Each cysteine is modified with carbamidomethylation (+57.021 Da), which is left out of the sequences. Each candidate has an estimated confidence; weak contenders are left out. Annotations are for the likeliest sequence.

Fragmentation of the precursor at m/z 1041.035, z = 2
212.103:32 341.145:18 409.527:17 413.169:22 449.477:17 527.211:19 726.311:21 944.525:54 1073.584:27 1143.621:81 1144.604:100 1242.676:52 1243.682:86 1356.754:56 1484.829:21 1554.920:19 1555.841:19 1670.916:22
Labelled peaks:
y9	944.525
y11	1143.621
y12	1242.676
b2	212.103
b3	341.145
b5	527.211
b7	726.311
int. PEAD	413.169
Call: NPEADAQLVAQGIAEQLSAR [65%] / NPEADAQLVAQGVAEQLTAR [25%]

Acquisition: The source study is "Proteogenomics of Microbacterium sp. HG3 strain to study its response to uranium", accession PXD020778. Sample from Microbacterium sp. Sample conditions: strain: HG3. The protease used was trypsin. Spectra from Q Exactive HF.